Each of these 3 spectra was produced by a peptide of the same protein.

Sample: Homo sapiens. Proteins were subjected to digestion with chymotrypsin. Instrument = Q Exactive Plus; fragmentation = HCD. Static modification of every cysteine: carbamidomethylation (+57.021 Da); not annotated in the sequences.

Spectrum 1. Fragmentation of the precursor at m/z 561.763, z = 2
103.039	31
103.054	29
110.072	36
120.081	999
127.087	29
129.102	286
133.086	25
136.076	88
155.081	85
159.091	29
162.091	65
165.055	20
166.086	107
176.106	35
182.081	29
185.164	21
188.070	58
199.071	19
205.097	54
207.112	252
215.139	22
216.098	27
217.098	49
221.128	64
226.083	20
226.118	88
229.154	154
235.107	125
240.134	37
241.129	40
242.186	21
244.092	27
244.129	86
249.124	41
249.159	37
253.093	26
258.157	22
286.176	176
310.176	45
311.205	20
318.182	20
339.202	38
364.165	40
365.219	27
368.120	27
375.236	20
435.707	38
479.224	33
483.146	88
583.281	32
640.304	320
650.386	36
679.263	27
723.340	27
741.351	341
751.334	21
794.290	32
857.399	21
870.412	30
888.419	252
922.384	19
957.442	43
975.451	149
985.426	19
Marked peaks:
y1	166.086
y5	583.281
y6	640.304
y7	741.351
y8	888.419
y9	975.451
b2	235.107
b8	870.412
b8++	435.707
b9	957.442
b9++	479.224
y7-H2O	723.340
b2-H2O	217.098
b3-H2O	364.165
a2	207.112
internal-FT-CO	221.128
internal-FT	249.124
Imm-F	120.081
Candidate peptides: {"FSFTGSRSSF": "very strong, 99%"}

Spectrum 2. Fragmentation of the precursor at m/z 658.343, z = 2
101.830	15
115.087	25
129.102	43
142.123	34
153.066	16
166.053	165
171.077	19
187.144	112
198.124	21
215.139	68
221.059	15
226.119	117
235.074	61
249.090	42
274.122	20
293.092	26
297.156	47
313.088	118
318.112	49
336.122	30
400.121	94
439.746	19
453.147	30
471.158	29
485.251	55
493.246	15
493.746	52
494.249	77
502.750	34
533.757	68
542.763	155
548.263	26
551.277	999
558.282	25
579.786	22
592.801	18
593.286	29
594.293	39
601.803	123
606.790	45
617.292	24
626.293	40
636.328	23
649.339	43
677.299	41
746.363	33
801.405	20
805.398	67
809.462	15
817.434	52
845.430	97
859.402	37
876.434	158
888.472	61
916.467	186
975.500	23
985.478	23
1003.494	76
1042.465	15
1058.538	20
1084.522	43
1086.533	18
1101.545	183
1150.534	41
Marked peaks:
y2	293.092
y4	548.263
y5	677.299
y6	805.398
y7	876.434
y8++	502.750
y9	1101.545
y9++	551.277
y10++	601.803
b2	215.139
y7-NH3	859.402
y8-H2O++	493.746
y9-NH3	1084.522
y9-NH3++	542.763
y10-H2O++	592.801
y10-NH3++	593.286
a2	187.144
parent-H2O++	649.339
internal-PQ-CO	198.124
internal-PQ	226.119
internal-PQA	297.156
Candidate peptides: {"ITPQAKERVCN": "very strong, 99%"}

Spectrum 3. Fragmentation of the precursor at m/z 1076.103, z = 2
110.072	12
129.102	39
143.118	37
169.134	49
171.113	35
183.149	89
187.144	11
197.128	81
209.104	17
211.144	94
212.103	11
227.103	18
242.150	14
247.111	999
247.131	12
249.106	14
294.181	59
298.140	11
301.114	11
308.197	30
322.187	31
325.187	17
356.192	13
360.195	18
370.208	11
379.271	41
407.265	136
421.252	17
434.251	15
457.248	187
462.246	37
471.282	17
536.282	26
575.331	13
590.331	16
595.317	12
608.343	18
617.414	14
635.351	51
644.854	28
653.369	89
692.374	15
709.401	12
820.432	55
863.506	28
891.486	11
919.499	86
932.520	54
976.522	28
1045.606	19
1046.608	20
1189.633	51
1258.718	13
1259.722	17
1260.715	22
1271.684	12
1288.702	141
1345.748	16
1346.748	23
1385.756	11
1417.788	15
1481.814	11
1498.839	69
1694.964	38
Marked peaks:
y2	247.111
y3	360.195
y4	457.248
y6	653.369
y8	863.506
b2	209.104
b3	322.187
b4	421.252
b5	536.282
b6	635.351
b7	692.374
b8	820.432
b9	919.499
b10	976.522
b12	1189.633
b12++	595.317
b13	1288.702
b13++	644.854
b14	1385.756
b15	1498.839
b17	1694.964
b13-NH3	1271.684
b15-NH3	1481.814
a13	1260.715
internal-VP-CO	169.134
internal-PI-CO	183.149
internal-VP	197.128
internal-PI	211.144
internal-PVP	294.181
internal-PIP	308.197
internal-VGVN	370.208
internal-VPIP	407.265
Imm-H	110.072
Candidate peptides: {"AHLVDVGQVGVNVPIPVPLPM": "very strong, 99%"}

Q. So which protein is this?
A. Methylmalonate-semialdehyde/malonate-semialdehyde dehydrogenase [acylating], mitochondrial (ALDH6A1, Q02252).

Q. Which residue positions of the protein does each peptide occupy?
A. ITPQAKERVCN (359-369), AHLVDVGQVGVNVPIPVPLPM (461-481), FSFTGSRSSF (482-491).

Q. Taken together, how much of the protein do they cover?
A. Coverage = 42/535 residues = 8%.